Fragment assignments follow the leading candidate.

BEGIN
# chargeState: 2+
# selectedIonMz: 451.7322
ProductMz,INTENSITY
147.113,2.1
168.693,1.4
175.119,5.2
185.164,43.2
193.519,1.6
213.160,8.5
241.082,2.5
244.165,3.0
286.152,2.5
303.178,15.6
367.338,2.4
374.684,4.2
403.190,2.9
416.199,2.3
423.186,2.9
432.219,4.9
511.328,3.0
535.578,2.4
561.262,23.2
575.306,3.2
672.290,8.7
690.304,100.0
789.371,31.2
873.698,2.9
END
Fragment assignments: y1 +R = 175.119 | y2 +Q = 303.178 | y3 +E = 432.219 | y4 +E = 561.262 | y5 +E = 690.304 | y6 +V = 789.371 | b2 +LV = 213.160 | y2-17 = 286.152 | y5-18 = 672.290 | a2 = 185.164
Top candidate: LVEEEQR [99%]
Mods: none
Precursor error: -0.7 ppm
Share of listed intensity explained: 87%
Bonds covered: 6 of 6
Cleavage: one end was not made by the enzyme
Residues whose order the peaks leave open: none

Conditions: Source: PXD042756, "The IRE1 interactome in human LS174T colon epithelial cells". The analysed material came from Homo sapiens. Affinity purification mass spectrometry in LS174T colon epithelial cells compared interaction partners of FLAG-tagged IRE1beta and IRE1alpha against empty-vector control cells. Transgene expression was induced with doxycycline, with three pulldown repeats per condition. Sample conditions: strain: LS174T; material: colon epithelial cell line. The sample was digested using trypsin. Acquisition was done on Q Exactive. Fragment peaks have been charge-reduced to 1+ wherever their charge could be determined.